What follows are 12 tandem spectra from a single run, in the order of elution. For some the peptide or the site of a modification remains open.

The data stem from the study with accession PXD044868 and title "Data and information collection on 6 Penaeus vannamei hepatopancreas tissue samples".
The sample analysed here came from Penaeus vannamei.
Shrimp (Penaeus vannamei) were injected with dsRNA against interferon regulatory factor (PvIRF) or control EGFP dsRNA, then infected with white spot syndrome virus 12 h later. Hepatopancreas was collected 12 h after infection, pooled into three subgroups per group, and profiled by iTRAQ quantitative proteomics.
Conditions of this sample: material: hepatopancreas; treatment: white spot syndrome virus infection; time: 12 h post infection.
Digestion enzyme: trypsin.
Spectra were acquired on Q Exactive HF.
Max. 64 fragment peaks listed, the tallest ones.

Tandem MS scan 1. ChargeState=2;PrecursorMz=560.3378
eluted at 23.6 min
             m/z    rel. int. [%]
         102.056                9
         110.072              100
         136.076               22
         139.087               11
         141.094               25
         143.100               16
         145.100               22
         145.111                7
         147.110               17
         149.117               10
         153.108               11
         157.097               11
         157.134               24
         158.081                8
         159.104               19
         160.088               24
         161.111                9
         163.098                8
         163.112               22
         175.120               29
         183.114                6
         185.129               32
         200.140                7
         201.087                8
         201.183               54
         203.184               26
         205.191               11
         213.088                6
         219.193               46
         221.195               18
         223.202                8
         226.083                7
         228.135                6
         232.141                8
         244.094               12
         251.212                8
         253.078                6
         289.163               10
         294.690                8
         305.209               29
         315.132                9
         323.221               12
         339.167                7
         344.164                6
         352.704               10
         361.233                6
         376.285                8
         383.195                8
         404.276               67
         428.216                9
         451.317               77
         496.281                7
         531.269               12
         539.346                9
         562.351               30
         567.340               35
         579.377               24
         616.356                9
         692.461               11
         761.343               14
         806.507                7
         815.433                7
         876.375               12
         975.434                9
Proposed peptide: LAENLQK(itraq8)
Estimated probability: 0.98
PTMs: an iTRAQ 8-plex tag on K7
Precursor error: +0.7 ppm
Taxon: Penaeus vannamei
Order taken from the database: L1-A2
Fragment ions:
ion	m/z
y1	451.317
b2	185.129
y2-NH3	562.351
a2	157.134
y2	579.377
y3	692.461
b4	428.216
immonium E	102.056
y4	806.507

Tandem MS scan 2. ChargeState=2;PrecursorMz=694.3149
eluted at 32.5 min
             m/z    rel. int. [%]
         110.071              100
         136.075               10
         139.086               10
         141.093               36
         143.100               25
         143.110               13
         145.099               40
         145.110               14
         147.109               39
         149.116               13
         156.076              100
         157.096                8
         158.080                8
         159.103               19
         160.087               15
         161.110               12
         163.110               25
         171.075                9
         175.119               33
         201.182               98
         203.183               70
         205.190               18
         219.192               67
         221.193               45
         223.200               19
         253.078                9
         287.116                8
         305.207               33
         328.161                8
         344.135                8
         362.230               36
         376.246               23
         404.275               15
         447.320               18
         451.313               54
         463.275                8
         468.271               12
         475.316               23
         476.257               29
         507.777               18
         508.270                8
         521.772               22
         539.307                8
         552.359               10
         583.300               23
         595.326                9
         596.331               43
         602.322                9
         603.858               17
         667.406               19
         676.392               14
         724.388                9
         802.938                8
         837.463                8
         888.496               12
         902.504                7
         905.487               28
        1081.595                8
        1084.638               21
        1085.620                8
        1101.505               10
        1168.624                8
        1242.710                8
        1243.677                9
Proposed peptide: (itraq8)-YDFEGQGMH
Estimated probability: 0.55
Fragment ions:
ion	m/z
immonium H	110.071
y1	156.076
b2	583.300
b1	468.271
immonium Y	136.075
b7	1101.505
y3	344.135
y2	287.116

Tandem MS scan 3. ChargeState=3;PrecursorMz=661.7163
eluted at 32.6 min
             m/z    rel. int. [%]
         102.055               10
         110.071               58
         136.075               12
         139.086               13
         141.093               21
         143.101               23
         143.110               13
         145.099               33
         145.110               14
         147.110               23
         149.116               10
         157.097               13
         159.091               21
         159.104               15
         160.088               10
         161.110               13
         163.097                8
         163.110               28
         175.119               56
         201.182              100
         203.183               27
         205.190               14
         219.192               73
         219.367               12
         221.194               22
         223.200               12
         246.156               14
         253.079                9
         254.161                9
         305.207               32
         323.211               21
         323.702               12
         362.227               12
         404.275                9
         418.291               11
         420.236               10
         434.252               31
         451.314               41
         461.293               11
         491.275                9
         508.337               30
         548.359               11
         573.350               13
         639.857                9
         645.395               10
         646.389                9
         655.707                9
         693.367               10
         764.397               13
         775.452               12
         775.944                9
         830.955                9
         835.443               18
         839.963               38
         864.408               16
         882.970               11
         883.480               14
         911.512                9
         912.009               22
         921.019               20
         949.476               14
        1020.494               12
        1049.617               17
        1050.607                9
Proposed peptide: (itraq8)-ETTGAAVAEEIK(itraq8)R
Estimated probability: 0.60
Fragment ions:
ion	m/z
y1	175.119
b1	434.252
b6	835.443
y6	1049.617
b5	764.397
y12++	775.452
immonium E	102.055
b4	693.367
p-H2O+++	655.707

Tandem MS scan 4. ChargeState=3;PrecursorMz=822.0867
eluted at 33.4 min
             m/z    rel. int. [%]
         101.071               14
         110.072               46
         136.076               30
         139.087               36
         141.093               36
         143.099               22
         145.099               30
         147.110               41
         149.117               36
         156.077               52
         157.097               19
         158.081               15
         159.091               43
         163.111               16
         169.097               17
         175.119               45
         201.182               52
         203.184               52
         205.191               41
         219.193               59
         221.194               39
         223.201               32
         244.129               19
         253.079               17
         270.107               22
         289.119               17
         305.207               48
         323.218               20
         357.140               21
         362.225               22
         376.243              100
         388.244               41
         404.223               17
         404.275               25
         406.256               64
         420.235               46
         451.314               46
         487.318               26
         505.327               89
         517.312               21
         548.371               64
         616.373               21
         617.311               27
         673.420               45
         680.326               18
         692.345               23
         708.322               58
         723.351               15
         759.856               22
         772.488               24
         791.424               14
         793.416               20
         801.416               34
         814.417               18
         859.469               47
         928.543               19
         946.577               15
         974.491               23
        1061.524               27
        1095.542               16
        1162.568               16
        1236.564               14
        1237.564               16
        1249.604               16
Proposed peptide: (itraq8)-TVPAVSSPGN(deam)STSDGGEVLQTR
Estimated probability: 0.90
PTMs: an iTRAQ 8-plex tag on the N-terminus and deamidation on N10
Precursor error: -0.5 ppm
Order taken from the database: P3-A4, P8-N10, G15-E17, Q20-T21
Fragment ions:
ion	m/z
b2	505.327
b1	406.256
y8	859.469
y1	175.119
b4	673.420
y10	1061.524
b2-H2O	487.318
b5	772.488
y9	974.491
y15++	759.856
int. PGN(deam)	270.107
y5	616.373
y4	517.312
int. SPGN(deam)	357.140
b7-H2O	928.543
y3	404.223
y12	1249.604
y11	1162.568
immonium Q	101.071

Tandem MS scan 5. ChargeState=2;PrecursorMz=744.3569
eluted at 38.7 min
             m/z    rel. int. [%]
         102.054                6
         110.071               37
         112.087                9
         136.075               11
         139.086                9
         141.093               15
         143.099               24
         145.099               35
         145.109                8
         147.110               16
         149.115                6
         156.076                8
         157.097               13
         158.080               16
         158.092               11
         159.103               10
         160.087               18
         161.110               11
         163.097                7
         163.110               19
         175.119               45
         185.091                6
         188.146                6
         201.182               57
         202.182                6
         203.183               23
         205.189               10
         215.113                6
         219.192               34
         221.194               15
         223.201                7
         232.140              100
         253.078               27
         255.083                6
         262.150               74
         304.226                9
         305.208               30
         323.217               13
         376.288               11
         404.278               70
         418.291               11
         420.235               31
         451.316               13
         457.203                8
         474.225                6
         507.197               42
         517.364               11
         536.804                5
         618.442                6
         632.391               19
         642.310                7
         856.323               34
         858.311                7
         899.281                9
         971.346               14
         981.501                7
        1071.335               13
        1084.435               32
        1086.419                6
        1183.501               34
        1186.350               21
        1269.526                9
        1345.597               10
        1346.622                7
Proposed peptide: (itraq8)-VIDSFDC(cam)N(deam)GR
Estimated probability: 0.99
PTMs: an iTRAQ 8-plex tag on the N-terminus, carbamidomethylation on C7 and deamidation on N8
Precursor error: -2.5 ppm
Taxon: Penaeus vannamei
Order taken from the database: S4-D6, C7-N8
Fragment ions:
ion	m/z
y2	232.140
b1	404.278
y1	175.119
y4	507.197
y7	856.323
y9	1084.435
b3	632.391
y8	971.346
a1	376.288
b2	517.364
y1-NH3	158.092
immonium R-NH3	112.087
y2-NH3	215.113

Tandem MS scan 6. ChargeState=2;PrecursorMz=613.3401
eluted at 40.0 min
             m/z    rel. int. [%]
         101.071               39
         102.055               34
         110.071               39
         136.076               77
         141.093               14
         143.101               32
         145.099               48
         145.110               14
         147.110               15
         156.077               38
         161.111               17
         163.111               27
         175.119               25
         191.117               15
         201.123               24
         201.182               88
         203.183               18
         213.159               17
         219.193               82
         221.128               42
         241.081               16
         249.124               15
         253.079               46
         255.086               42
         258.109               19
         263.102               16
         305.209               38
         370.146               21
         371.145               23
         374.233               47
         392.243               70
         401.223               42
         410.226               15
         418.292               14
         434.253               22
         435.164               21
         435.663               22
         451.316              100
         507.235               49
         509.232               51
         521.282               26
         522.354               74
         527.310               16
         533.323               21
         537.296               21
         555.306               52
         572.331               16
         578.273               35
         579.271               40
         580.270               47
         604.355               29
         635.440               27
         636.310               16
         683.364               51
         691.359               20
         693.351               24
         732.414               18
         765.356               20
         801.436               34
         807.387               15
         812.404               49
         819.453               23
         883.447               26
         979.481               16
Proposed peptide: (itraq8)-EVAQSFAVA
Estimated probability: 0.60
Fragment ions:
ion	m/z
immonium Q	101.071
whole tag	305.209
b5-H2O	801.436
immonium E	102.055
b3	604.355
y7	693.351
b5	819.453
b1	434.253
b2	533.323
b4	732.414

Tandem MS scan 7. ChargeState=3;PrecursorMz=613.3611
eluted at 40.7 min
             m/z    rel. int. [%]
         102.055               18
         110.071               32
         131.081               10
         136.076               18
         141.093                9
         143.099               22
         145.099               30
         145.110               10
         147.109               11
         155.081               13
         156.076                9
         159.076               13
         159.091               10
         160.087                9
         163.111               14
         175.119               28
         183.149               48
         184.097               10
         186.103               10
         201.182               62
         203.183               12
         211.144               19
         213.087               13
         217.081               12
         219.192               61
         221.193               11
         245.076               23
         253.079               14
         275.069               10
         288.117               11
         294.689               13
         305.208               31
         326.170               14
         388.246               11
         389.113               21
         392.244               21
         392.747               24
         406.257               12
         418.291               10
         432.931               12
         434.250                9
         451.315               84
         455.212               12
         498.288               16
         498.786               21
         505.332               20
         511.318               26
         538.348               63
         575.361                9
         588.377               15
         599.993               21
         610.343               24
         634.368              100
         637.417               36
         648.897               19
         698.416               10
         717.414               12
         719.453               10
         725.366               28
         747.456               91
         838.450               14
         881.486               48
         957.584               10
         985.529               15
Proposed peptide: (itraq8)-TVELPIN(deam)EVSK(itraq8)
Estimated probability: 0.95
PTMs: an iTRAQ 8-plex tag on the N-terminus, deamidation on N7 and an iTRAQ 8-plex tag on K11
Precursor error: -2.4 ppm
Taxon: Penaeus vannamei
Order taken from the database: P5-I6, N7-E8
Fragment ions:
ion	m/z
b3	634.368
b4	747.456
y1	451.315
y2	538.348
y5	881.486
y3	637.417
b2	505.332
immonium E	102.055
int. PIN(deam)	326.170
b1	406.257
int. PIN(deam)E	455.212
a4	719.453
b6	957.584

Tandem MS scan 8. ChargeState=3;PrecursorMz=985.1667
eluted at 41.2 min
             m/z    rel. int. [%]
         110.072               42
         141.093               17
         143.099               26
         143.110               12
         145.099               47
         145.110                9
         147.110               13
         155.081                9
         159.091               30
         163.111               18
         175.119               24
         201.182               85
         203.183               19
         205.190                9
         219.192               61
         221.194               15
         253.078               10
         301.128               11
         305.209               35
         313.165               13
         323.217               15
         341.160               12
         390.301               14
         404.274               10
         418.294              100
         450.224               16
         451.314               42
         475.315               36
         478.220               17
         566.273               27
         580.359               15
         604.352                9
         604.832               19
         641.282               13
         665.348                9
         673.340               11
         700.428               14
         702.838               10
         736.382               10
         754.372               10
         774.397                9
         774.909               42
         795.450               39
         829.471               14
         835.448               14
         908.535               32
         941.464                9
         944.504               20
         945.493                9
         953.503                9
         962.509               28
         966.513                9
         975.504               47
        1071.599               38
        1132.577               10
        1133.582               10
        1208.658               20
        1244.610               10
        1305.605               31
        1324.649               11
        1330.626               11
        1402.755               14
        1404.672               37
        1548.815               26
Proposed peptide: (itraq8)-LGPQEDC(cam)SNVPGWHYLSQEK(itraq8) picked at isotope +1
Estimated probability: 0.99
PTMs: an iTRAQ 8-plex tag on the N-terminus, carbamidomethylation on C7 and an iTRAQ 8-plex tag on K20
Taxon: Penaeus vannamei
Order taken from the database: P3-Q4, C7-N9, P11-W13, S17-Q18
Fragment ions:
ion	m/z
b1	418.294
immonium H	110.072
y10++	774.909
y1	451.314
y4	795.450
y6	1071.599
b10	1404.672
b2	475.315
y5	908.535
b9	1305.605
immonium W	159.091
y10	1548.815
b6	944.504
y7	1208.658
y7++	604.832
int. PGWH	478.220
y2	580.359
b4	700.428
a1	390.301
b5	829.471
int. PGWHY	641.282
int. PGW	341.160
int. HY	301.128
int. GP	155.081

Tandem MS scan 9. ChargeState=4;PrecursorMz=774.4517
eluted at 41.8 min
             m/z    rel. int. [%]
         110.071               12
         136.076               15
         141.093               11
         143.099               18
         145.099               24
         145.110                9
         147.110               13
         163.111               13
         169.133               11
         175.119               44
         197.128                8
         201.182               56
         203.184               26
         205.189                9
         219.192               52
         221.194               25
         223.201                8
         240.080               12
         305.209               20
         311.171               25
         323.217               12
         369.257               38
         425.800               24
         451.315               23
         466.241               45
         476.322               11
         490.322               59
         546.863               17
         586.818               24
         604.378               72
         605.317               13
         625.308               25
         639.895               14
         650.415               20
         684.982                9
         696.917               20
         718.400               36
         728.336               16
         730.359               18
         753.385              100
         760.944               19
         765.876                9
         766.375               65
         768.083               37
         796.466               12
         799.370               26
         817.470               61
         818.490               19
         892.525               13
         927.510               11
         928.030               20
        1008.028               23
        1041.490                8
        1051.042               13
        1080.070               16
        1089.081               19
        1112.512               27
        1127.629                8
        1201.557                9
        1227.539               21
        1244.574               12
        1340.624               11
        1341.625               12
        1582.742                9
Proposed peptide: (itraq8)-QGDLVPVNIAGVK(itraq8)EESTVAQK(itraq8)
Estimated probability: 0.90
PTMs: an iTRAQ 8-plex tag on the N-terminus, an iTRAQ 8-plex tag on K13 and an iTRAQ 8-plex tag on K21
Precursor error: -0.8 ppm
Order taken from the database: Q1-D3, P6-N8, G11-V18, A19-Q20
Fragment ions:
ion	m/z
b5	817.470
b4	718.400
y1	451.315
whole tag	305.209
y3	650.415
y12++	928.030
b3	605.317
y11++	892.525
b8	1127.629

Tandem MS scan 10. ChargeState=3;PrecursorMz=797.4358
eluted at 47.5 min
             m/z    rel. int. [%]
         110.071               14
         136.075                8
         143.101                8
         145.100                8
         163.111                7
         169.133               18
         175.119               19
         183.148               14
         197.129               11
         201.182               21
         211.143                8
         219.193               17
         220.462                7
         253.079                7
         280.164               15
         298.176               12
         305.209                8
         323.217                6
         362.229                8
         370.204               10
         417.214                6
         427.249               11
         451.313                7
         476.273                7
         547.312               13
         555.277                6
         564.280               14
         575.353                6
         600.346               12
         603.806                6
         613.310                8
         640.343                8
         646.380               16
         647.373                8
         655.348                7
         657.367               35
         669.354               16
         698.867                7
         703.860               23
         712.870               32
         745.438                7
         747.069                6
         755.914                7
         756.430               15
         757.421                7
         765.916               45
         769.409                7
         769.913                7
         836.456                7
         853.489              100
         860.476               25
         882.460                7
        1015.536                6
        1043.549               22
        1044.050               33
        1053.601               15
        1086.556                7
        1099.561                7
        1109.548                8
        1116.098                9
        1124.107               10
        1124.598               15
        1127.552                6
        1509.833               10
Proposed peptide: (itraq8)-GNAVVDTGSPISIPVGPGTLGR with a sodium ion in place of a proton (+21.982 Da) (unlocalised)
Estimated probability: 0.90
Fragment ions:
ion	m/z
y9	853.489
y7	657.367
y1	175.119
b4	646.380
int. SPI-H2O	280.164
y11	1053.601
y8	756.430
b3	547.312
int. SPI	298.176
y6	600.346
y9++	427.249
y8-NH3++	370.204
b9-H2O	1109.548
b1	362.229
whole tag	305.209
y7-NH3	640.343
y9-NH3	836.456
a9	1099.561
b2	476.273
b6	882.460
b5	745.438
b9	1127.552

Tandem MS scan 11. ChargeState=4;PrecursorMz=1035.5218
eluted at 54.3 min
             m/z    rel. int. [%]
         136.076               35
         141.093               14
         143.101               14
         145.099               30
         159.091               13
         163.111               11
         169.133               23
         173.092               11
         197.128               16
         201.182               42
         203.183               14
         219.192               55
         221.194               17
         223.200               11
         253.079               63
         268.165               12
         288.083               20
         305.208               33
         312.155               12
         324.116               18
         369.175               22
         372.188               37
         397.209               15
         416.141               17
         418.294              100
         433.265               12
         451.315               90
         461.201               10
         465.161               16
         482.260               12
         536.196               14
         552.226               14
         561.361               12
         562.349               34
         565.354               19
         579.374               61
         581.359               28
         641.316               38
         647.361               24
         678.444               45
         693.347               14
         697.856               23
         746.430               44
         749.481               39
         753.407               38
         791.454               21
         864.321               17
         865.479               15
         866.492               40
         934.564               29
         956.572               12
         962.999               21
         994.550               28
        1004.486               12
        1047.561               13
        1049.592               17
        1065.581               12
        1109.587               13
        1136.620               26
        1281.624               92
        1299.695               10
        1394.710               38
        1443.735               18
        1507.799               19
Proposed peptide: (itraq8)-IYGDIQDGDLLATANSFDPVGN(deam)LGSYSDGGAAVQK(itraq8) picked at isotope +1
Estimated probability: 0.60
Close rivals: (itraq8)-IYGDIQDGDLLATAN(deam)SFDPVGNLGSYSDGGAAVQK(itraq8) picked at isotope +1, probability 0.15; (itraq8)-IYGDIQDGDLLATAN(deam)SFDPVGN(deam)LGSYSDGGAAVQK(itraq8), probability 0.10
Deamidation and a 13C precursor both add about 1 Da.
Fragment ions, taking the likeliest candidate:
ion	m/z
b1	418.294
b9	1281.624
y1	451.315
y2	579.374
y3	678.444
b5	866.492
y4	749.481
b4	753.407
b10	1394.710
immonium Y	136.076
y2-NH3	562.349
y7	934.564
b2	581.359
b6	994.550
y9	1136.620
int. PV-CO	169.133
int. DPVG	369.175
y17++	962.999
int. DGD	288.083
b11	1507.799
y12	1443.735
int. QDGD	416.141
y8	1049.592
int. PV	197.128
b7	1109.587
int. DPV	312.155
int. PVGN(deam)L	482.260
int. AT	173.092

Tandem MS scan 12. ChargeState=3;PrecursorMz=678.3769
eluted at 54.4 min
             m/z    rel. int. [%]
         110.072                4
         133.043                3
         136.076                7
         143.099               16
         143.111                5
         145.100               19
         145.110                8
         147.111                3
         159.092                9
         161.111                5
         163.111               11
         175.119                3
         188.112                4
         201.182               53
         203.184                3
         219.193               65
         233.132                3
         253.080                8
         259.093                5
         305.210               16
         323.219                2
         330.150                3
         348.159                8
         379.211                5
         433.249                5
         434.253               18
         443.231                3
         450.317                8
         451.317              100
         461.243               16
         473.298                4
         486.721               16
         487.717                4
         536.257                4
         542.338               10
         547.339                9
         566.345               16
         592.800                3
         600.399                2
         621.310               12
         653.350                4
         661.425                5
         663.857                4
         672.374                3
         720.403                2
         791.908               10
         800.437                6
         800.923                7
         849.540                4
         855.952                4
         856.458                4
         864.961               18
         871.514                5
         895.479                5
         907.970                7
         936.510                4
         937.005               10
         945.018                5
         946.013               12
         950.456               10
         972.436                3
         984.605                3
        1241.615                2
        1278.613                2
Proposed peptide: no confident match